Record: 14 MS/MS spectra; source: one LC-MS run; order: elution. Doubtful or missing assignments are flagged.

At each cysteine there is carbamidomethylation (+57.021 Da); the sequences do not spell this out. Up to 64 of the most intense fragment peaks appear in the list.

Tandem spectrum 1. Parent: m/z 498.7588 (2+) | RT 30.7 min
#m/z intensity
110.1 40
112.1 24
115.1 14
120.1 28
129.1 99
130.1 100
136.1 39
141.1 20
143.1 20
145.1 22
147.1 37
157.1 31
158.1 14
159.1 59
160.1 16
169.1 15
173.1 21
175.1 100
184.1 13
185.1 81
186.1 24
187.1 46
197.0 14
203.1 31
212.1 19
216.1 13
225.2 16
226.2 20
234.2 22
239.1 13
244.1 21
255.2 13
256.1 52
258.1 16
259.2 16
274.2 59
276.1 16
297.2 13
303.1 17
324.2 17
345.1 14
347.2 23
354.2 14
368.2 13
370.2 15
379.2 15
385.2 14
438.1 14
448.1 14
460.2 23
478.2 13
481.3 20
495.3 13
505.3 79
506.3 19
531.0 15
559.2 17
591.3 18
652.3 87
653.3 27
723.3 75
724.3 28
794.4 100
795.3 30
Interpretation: TTAAFGTATR
Assignment confidence: secure, 99%
Share of listed intensity explained: 47% | Bonds covered: 6 of 9 | Source protein: Corrinoid adenosyltransferase (btuR, P0A9H5) | Taxon: Escherichia coli | Precursor neutral mass: 995.503 Da
Labelled peaks: [(794.4, "y8"), (175.1, "y1 or a2"), (652.3, "y6"), (185.1, "b2-H2O"), (505.3, "y5"), (723.3, "y7"), (274.2, "b3"), (256.1, "b3-H2O"), (157.1, "y1-H2O"), (203.1, "b2"), (795.3, "y8 isotope"), (120.1, "F immonium"), (724.3, "y7 isotope"), (653.3, "y6 isotope"), (347.2, "y3"), (506.3, "y5 isotope"), (276.1, "y2"), (259.2, "y2-NH3"), (258.1, "y2-H2O"), (448.1, "y4 or y9++"), (345.1, "b4")]

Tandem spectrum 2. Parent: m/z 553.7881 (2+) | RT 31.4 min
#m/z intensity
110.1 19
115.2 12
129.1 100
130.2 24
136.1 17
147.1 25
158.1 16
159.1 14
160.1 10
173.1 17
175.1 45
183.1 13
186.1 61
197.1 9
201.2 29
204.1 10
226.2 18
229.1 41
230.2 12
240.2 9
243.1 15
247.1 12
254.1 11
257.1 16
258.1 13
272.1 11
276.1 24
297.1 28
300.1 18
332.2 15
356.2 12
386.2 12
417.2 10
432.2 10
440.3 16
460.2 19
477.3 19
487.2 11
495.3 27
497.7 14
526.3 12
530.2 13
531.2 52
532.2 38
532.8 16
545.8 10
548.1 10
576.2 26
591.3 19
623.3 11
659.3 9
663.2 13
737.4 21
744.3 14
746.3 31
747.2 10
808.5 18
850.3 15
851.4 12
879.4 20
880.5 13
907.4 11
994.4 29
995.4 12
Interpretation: QGDTKDTITK
Assignment confidence: uncertain, 55%
Precursor neutral mass: 1105.562 Da
Labelled peaks: [(129.1, "y1-H2O"), (186.1, "b2"), (746.3, "b7"), (147.1, "y1"), (158.1, "a2"), (530.2, "b5"), (747.2, "b7 isotope")]

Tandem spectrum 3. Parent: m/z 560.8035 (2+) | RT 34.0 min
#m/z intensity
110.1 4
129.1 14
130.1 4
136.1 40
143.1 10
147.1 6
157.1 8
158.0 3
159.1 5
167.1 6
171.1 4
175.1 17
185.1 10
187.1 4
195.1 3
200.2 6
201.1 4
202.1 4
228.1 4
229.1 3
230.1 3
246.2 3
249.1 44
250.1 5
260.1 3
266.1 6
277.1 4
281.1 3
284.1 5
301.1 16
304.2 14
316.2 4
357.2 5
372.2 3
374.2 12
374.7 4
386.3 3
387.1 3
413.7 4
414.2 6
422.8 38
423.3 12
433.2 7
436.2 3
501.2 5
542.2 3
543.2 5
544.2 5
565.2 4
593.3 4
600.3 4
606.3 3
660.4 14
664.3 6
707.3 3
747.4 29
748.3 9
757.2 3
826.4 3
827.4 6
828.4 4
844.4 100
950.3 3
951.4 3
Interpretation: YIPSVKEER
Assignment confidence: secure, 99%
Share of listed intensity explained: 52% | Bonds covered: 6 of 8 | Source protein: Phosphoenolpyruvate-dependent phosphotransferase system (ptsP, P37177) | Taxon: Escherichia coli | Precursor neutral mass: 1119.592 Da
Labelled peaks: [(844.4, "y7"), (249.1, "a2"), (422.8, "y7++"), (747.4, "y6"), (175.1, "y1"), (304.2, "y2"), (660.4, "y5"), (374.2, "b3"), (748.3, "y6 isotope"), (157.1, "y1-H2O"), (827.4, "y7-NH3"), (544.2, "y4-NH3"), (277.1, "b2"), (281.1, "y4++"), (826.4, "y7-H2O")]

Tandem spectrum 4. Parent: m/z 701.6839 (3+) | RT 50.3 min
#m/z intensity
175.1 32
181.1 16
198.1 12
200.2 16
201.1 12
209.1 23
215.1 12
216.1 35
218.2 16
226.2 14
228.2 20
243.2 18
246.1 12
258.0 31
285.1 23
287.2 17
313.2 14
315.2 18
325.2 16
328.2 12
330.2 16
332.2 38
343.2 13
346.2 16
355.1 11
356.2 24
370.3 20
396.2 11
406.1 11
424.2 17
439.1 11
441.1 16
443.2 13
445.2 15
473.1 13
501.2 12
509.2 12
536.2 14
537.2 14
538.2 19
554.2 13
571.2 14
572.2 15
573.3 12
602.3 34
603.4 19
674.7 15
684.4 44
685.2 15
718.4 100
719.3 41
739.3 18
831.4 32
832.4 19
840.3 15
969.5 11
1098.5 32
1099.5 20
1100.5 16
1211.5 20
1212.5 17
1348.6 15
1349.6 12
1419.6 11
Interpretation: LSQAFHAHLEETHGQIER
Assignment confidence: secure, 99%
Share of listed intensity explained: 28% | Bonds covered: 10 of 17 | Source protein: Protein YciF (yciF, P21362) | Taxon: Escherichia coli | Precursor neutral mass: 2102.030 Da
Labelled peaks: [(684.4, "b6"), (602.3, "y5"), (1098.5, "y9"), (175.1, "y1"), (209.1, "y3++"), (370.3, "y6++"), (1099.5, "y9 isotope"), (1211.5, "y10"), (739.3, "y6"), (1212.5, "y10 isotope"), (1348.6, "y11"), (840.3, "y7"), (685.2, "b6 isotope"), (343.2, "b6++"), (1349.6, "y11 isotope"), (1419.6, "y12"), (969.5, "y8")]

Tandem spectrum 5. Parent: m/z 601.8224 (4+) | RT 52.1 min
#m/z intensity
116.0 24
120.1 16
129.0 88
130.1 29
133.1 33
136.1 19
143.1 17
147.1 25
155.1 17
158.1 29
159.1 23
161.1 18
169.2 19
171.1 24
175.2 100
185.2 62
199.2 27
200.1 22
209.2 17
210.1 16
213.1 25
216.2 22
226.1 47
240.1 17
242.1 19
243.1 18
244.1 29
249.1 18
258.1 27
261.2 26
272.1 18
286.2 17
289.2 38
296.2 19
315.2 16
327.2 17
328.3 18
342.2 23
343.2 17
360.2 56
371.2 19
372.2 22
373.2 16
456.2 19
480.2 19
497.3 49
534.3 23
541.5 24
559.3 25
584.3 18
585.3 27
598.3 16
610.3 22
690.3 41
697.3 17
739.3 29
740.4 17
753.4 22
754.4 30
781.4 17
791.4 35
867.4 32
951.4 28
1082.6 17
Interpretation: LVDRPTVQANEVSKQELHAGGR
Assignment confidence: secure, 99%
Share of listed intensity explained: 36% | Bonds covered: 11 of 21 | Source protein: G/U mismatch-specific DNA glycosylase (mug, P0A9H1) | Taxon: Escherichia coli | Precursor neutral mass: 2403.260 Da
Labelled peaks: [(175.2, "y1"), (185.2, "a2"), (360.2, "y4"), (497.3, "y5"), (289.2, "y3"), (867.4, "y8"), (739.3, "y7"), (158.1, "y1-NH3"), (213.1, "b2"), (342.2, "y4-H2O or b6++"), (610.3, "y6"), (753.4, "a7"), (480.2, "y5-NH3"), (328.3, "b3"), (249.1, "y5++"), (272.1, "y3-NH3"), (781.4, "b7"), (1082.6, "y10"), (740.4, "y7 isotope")]

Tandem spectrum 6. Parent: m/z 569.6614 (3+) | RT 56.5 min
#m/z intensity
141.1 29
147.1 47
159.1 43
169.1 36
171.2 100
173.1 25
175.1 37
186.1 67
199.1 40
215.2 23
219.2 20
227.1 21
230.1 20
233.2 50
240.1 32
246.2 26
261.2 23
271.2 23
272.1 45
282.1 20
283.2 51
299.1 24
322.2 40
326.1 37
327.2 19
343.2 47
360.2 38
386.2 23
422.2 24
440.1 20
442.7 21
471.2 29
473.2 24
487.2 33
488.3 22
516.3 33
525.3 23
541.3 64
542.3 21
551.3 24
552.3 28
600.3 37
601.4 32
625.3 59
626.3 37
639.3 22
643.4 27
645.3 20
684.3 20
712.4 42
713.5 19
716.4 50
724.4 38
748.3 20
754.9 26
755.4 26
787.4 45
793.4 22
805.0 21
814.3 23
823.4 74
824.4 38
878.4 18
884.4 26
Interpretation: VVWRPGKPAAEGVNVK
Assignment confidence: secure, 99%
Share of listed intensity explained: 38% | Bonds covered: 11 of 15 | Source protein: Small ribosomal subunit biogenesis GTPase RsgA (rsgA, Q8XDP1) | Taxon: Escherichia coli | Precursor neutral mass: 1705.962 Da
Labelled peaks: [(171.2, "a2"), (823.4, "b7"), (541.3, "b4"), (625.3, "b12++"), (716.4, "y7"), (147.1, "y1"), (787.4, "y8"), (159.1, "W immonium"), (199.1, "b2"), (824.4, "b7 isotope"), (360.2, "y3"), (516.3, "y5"), (754.9, "y14++"), (884.4, "y9"), (246.2, "y2"), (271.2, "b4++"), (442.7, "y9++"), (542.3, "b4 isotope"), (230.1, "y4++"), (645.3, "y6")]

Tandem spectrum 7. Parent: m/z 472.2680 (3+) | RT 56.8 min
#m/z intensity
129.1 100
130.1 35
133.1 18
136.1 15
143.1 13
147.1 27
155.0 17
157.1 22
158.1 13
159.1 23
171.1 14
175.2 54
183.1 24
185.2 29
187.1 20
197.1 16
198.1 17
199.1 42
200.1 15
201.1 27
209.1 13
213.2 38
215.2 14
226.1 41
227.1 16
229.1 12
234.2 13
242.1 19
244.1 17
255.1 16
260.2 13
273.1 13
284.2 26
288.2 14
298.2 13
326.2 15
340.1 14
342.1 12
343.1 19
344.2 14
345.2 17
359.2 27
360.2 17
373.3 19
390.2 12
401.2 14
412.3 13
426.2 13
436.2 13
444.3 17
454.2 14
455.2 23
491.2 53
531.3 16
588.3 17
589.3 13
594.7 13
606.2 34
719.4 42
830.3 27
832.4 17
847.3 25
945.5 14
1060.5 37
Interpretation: ILKDLDEDIRGK
Assignment confidence: secure, 99%
Share of listed intensity explained: 28% | Bonds covered: 8 of 11 | Source protein: Hypoxanthine phosphoribosyltransferase (hpt, P0A9M2) | Taxon: Escherichia coli | Precursor neutral mass: 1413.782 Da
Labelled peaks: [(129.1, "y1-H2O"), (199.1, "a2"), (1060.5, "y9"), (606.2, "b10++"), (359.2, "y6++"), (147.1, "y1"), (455.2, "y4-H2O"), (187.1, "y2-NH3"), (832.4, "y7"), (588.3, "y5"), (531.3, "y9++"), (945.5, "y8"), (594.7, "y10++")]

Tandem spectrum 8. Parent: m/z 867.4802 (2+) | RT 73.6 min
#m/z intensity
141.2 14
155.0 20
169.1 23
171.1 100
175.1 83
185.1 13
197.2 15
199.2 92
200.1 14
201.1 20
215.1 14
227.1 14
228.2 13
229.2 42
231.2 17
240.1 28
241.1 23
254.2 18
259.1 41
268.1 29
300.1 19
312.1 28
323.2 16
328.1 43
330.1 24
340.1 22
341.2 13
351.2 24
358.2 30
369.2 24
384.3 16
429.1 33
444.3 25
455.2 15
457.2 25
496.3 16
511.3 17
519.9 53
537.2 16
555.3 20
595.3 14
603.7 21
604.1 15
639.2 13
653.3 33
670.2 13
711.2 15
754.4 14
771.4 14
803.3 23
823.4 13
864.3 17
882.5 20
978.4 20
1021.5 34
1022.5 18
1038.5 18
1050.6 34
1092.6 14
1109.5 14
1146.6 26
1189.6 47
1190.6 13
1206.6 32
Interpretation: VVEEAPAPGITPELRR
Assignment confidence: secure, 99%
Share of listed intensity explained: 44% | Bonds covered: 10 of 15 | Source protein: Biotin carboxylase (accC, Q8X9B6) | Taxon: Escherichia coli | Precursor neutral mass: 1732.946 Da
Labelled peaks: [(171.1, "a2"), (199.2, "b2"), (175.1, "y1"), (519.9, "y9++"), (1189.6, "y11-NH3"), (328.1, "b3"), (653.3, "y5-NH3"), (429.1, "a4"), (1206.6, "y11"), (444.3, "y3"), (457.2, "b4"), (555.3, "y4-H2O or y10++"), (300.1, "a3"), (1038.5, "y9"), (604.1, "y11++"), (1092.6, "y10-NH3"), (1109.5, "y10"), (771.4, "y6"), (670.2, "y5"), (1190.6, "y11-NH3 isotope")]

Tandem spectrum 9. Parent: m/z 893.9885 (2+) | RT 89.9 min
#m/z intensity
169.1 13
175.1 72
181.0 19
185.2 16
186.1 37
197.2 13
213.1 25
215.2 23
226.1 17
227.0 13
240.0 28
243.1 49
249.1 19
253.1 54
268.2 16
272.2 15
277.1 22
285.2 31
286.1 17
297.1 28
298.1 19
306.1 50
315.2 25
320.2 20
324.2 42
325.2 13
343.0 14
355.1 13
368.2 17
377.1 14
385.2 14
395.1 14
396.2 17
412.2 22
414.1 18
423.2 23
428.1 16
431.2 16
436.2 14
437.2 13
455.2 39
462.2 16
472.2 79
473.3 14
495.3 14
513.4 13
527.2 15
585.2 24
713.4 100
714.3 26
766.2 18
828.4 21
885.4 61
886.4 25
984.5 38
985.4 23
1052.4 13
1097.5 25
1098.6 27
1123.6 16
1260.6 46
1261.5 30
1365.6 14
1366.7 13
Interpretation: IEQGVYLVGDKLPAER
Assignment confidence: secure, 99%
Share of listed intensity explained: 44% | Bonds covered: 11 of 15 | Source protein: Exu regulon transcriptional regulator (exuR, P0ACL3) | Taxon: Escherichia coli | Precursor neutral mass: 1785.962 Da
Labelled peaks: [(713.4, "y6"), (472.2, "y4"), (175.1, "y1"), (885.4, "y8"), (243.1, "b2"), (1260.6, "y11"), (455.2, "y4-NH3"), (984.5, "y9"), (1261.5, "y11 isotope"), (714.3, "y6 isotope"), (886.4, "y8 isotope"), (1097.5, "y10"), (585.2, "y5"), (985.4, "y9 isotope"), (215.2, "a2"), (828.4, "y7"), (428.1, "b4"), (527.2, "b5"), (473.3, "y4 isotope")]

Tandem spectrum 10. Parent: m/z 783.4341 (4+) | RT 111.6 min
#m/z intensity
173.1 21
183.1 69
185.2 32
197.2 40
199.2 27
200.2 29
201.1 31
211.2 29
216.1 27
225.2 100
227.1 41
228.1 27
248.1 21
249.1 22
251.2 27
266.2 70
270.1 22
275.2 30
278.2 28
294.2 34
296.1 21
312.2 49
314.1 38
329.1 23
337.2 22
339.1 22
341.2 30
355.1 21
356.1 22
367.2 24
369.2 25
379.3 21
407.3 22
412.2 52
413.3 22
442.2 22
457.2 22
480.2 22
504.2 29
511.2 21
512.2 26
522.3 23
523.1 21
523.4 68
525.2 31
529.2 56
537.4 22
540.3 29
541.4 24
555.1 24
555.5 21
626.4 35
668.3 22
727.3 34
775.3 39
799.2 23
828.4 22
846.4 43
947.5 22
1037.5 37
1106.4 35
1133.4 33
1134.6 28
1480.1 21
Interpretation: KLLAEAGYTADKPLTINLLYNTSDLHKK
Assignment confidence: probable, 90%
Share of listed intensity explained: 24% | Bonds covered: 11 of 27 | Source protein: Periplasmic oligopeptide-binding protein OppA (oppA, P23843) | Taxon: Escherichia coli | Precursor neutral mass: 3129.707 Da
Labelled peaks: [(412.2, "y3"), (846.4, "b8"), (314.1, "b6++"), (626.4, "b6"), (727.3, "y6"), (1133.4, "b11"), (525.2, "y4"), (275.2, "y2"), (278.2, "b5++"), (1134.6, "b11 isotope"), (555.1, "b5"), (337.2, "b3-H2O"), (947.5, "b9"), (828.4, "y7"), (537.4, "b5-H2O"), (355.1, "b3")]

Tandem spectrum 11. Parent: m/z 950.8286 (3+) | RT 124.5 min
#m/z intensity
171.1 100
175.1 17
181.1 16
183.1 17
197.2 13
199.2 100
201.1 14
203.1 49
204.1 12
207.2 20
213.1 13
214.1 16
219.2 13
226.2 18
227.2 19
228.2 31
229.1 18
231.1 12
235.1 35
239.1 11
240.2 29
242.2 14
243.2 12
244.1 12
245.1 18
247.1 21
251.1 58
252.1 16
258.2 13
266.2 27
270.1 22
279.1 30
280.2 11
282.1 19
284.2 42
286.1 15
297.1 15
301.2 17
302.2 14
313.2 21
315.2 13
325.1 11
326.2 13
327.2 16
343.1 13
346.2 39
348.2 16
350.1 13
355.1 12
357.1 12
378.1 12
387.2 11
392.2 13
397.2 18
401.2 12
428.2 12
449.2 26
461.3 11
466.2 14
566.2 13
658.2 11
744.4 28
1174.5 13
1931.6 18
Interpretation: VVFMASTEGGVEIEKVAEETPHLIHK
Assignment confidence: uncertain, 60%
Precursor neutral mass: 2849.464 Da
Labelled peaks: [(199.2, "b2"), (171.1, "a2"), (284.2, "y2"), (346.2, "b3"), (744.4, "y6"), (266.2, "y2-H2O"), (449.2, "a4"), (397.2, "y3"), (181.1, "b2-H2O"), (1174.5, "y10"), (239.1, "b4++")]

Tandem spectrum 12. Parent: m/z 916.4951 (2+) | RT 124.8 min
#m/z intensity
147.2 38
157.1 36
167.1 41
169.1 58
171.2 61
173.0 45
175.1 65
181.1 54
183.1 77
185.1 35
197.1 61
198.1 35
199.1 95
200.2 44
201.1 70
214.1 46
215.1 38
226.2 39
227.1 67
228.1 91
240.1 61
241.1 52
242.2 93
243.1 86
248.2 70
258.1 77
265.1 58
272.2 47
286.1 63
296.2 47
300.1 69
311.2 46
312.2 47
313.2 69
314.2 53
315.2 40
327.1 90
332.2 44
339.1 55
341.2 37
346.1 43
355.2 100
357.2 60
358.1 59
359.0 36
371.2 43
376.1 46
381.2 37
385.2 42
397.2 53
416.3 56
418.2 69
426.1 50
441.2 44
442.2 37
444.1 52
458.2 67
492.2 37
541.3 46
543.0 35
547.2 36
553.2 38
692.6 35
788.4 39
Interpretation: DGISALQMDIKIEGITK
Assignment confidence: probable, 90%
Share of listed intensity explained: 14% | Bonds covered: 8 of 16 | Source protein: Polyribonucleotide nucleotidyltransferase (pnp, Q8X9M3) | Taxon: Escherichia coli | Precursor neutral mass: 1830.976 Da
Labelled peaks: [(258.1, "a3"), (248.2, "y2"), (418.2, "y4"), (286.1, "b3"), (444.1, "b5"), (173.0, "b2"), (788.4, "y7"), (147.2, "y1"), (547.2, "y5")]

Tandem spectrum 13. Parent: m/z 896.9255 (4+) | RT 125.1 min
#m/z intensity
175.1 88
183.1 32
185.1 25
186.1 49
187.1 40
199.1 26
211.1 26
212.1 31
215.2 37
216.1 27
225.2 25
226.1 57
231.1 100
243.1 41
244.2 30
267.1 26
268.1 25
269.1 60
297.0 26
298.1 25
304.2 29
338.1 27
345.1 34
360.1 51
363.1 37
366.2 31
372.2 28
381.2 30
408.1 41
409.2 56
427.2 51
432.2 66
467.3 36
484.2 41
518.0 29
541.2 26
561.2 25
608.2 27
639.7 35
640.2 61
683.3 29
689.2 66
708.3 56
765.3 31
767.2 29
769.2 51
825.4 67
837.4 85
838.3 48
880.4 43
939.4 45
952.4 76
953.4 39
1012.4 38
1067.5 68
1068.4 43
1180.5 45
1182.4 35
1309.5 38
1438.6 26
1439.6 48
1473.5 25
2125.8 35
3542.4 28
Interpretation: DKHMTADAAAHEVIEGQASALEELDDEYLKER
Assignment confidence: secure, 99%
Share of listed intensity explained: 42% | Bonds covered: 14 of 31 | Source protein: Phosphoenolpyruvate-protein phosphotransferase (ptsI, P08839) | Taxon: Escherichia coli | Precursor neutral mass: 3583.673 Da
Labelled peaks: [(175.1, "y1"), (837.4, "y6"), (952.4, "y7"), (1067.5, "y8"), (689.2, "b13++"), (432.2, "y3"), (640.2, "b12++"), (226.1, "b2-H2O"), (708.3, "y5"), (1439.6, "b27++"), (838.3, "y6 isotope"), (1180.5, "y9"), (1068.4, "y8 isotope"), (484.2, "a4"), (953.4, "y7 isotope"), (1012.4, "b10"), (1309.5, "y10"), (363.1, "b3-H2O"), (381.2, "b3"), (304.2, "y2"), (1438.6, "y11"), (1473.5, "b14-NH3")]

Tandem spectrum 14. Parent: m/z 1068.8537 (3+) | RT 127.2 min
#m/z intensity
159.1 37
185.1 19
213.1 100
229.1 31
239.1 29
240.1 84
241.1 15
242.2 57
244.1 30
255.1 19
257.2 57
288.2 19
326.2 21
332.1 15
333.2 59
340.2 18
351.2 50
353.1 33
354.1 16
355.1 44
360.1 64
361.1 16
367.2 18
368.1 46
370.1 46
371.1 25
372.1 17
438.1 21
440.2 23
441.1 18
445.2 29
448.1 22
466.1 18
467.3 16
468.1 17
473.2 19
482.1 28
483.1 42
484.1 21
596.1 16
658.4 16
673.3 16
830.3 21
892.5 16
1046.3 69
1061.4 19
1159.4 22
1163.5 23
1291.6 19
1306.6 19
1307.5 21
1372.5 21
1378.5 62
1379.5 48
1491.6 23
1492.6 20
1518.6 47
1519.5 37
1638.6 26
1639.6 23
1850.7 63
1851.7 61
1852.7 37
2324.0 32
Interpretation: IQQQQDIDNGTLPDFISETASIRDADWK
Assignment confidence: probable, 90%
Share of listed intensity explained: 30% | Bonds covered: 10 of 27 | Source protein: Malate synthase A (aceB, P08997) | Taxon: Escherichia coli | Precursor neutral mass: 3203.539 Da
Labelled peaks: [(1850.7, "y16"), (1378.5, "y12"), (1851.7, "y16 isotope"), (333.2, "y2"), (242.2, "b2"), (1379.5, "y12 isotope"), (370.1, "b3"), (159.1, "W immonium"), (353.1, "b3-NH3"), (1638.6, "y14"), (1639.6, "y14 isotope"), (1491.6, "y13"), (448.1, "y3"), (1492.6, "y13 isotope"), (1291.6, "y11"), (1061.4, "y9")]

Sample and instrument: Taxonomy: Escherichia coli. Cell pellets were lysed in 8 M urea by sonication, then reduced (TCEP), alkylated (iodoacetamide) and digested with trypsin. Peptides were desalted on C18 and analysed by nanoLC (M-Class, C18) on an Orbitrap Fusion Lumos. Sample conditions: material: cells. Enzyme used for proteolysis: trypsin. Mass spectrometer used: Orbitrap Fusion Lumos. Fragment masses are of low resolution, good to about 0.5 m/z.